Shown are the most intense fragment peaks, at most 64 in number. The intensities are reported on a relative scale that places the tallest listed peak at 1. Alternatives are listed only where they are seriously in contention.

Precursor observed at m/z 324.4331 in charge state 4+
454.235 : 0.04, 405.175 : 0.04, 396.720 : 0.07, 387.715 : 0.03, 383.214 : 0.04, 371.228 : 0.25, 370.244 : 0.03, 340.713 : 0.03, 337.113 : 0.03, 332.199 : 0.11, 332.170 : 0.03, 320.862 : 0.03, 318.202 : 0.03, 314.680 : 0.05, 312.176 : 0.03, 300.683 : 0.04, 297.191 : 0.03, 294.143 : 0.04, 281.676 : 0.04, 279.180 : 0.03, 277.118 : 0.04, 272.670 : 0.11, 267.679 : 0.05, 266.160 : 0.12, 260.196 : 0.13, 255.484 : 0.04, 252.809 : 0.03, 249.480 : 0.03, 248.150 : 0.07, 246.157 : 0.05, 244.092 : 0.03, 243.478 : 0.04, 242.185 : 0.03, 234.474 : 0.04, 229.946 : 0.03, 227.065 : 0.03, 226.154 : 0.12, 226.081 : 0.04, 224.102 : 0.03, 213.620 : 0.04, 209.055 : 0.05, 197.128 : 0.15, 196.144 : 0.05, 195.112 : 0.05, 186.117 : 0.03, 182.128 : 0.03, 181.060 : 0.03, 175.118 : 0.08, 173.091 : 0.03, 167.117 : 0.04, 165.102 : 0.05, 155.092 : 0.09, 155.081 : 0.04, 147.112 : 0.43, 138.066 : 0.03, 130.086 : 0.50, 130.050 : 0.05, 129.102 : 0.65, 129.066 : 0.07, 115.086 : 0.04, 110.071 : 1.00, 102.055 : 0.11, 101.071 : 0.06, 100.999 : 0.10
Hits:
1. HKPKATEDQLK | 99%
Elemental formula: C56H95N17O18
Monoisotopic mass: 1293.7041 Da
Mass error: -0.6 ppm
Share of listed intensity explained: 70%
Bonds covered: 8 of 10
Protein match: Albumin (Alb, P02770)
Residues whose order the peaks leave open: H1-K2, P3-K4
Identified fragments:
101.071: Q immonium
102.055: E immonium
110.071: H immonium
129.102: y(1)-H2O
130.086: y(1)-NH3
147.112: y(1)
155.081: int AT-H2O
173.091: int AT
186.117: y(3)-NH3²⁺
226.154: int KP
242.185: y(2)-H2O
244.092: int DQ
246.157: b(4)²⁺
248.150: b(2)-H2O
260.196: y(2)
266.160: b(2)
272.670: b(5)-H2O²⁺
281.676: b(5)²⁺
297.191: int PKA
332.199: b(6)²⁺
370.244: y(3)-H2O
371.228: y(3)-NH3
387.715: b(7)-H2O²⁺
396.720: b(7)²⁺
454.235: b(8)²⁺

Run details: organism=Rattus norvegicus. The sample: method: nanoLC-MS/MS, data-dependent acquisition, label-free. Digestion protease: trypsin.